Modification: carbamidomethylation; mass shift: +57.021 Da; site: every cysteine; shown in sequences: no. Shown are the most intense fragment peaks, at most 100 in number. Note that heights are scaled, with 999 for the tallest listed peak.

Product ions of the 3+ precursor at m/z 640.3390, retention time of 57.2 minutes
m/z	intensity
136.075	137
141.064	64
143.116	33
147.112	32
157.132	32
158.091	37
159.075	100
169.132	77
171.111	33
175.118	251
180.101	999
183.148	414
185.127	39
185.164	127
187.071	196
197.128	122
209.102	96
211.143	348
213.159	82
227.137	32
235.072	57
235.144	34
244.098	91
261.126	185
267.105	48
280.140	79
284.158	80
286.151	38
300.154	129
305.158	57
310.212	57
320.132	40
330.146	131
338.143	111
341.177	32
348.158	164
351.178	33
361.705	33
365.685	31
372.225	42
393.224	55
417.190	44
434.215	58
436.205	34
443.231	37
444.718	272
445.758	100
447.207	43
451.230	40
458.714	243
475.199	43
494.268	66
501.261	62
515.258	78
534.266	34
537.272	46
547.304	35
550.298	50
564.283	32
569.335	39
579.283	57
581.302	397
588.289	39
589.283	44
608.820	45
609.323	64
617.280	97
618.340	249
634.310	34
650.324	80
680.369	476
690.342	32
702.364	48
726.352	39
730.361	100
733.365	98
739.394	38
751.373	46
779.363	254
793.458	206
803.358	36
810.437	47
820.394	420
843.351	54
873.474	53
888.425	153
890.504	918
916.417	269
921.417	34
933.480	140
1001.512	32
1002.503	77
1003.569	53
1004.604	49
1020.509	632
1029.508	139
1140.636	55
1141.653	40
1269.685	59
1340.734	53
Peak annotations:
- y1-17, 158.091
- a2, 159.075
- y1, 175.118
- b2, 187.071
- int. AAH, 280.140
- b3, 300.154
- y2-17, 305.158
- int. PLV, 310.212
- int. HAE-18, 320.132
- int. HAE, 338.143
- int. AAHA, 351.178
- y3, 393.224
- y8^2, 445.758
- int. AEHL, 451.230
- b9^2, 458.714
- int. HAEH, 475.199
- y4, 494.268
- b10^2, 515.258
- y5-17, 564.283
- b6, 579.283
- y5, 581.302
- b7, 650.324
- y6, 680.369
- y13^2, 739.394
- a8, 751.373
- b8, 779.363
- y7, 793.458
- y15^2, 810.437
- y8-17, 873.474
- a9, 888.425
- y8, 890.504
- b9, 916.417
- a10, 1001.512
- b10, 1029.508
- y10, 1140.636
- y11, 1269.685
- y12, 1340.734
Peptide matches:
#1 GEIAAHAEHLPLVSTAFR - 0.99
Chemical formula: C86H135N25O25
Calculated monoisotopic mass: 1918.0061 Da
Precursor mass error: -5.7 ppm
Explained intensity: 43%
Bond coverage: 14 of 17
Protein: sulfate adenylyltransferase (cysNC, A0A0K2G723)
Protein's organism: Nitrospira moscoviensis
Observed mass: 1917.995 Da

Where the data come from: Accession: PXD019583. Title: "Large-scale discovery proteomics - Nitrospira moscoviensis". The sample originates from Nitrospira moscoviensis. Conditions of this sample: run type: fraction series; strain: M-1; genome: NZ_CP011801.1; material: cells; medium: NOB mineral salts medium with nitrite; setting: membrane bioreactor, steady state; extract: soluble protein fraction, high pH reversed-phase fractionated; fraction: high pH fraction 6. The peptides result from digestion with trypsin. MS used: Q Exactive.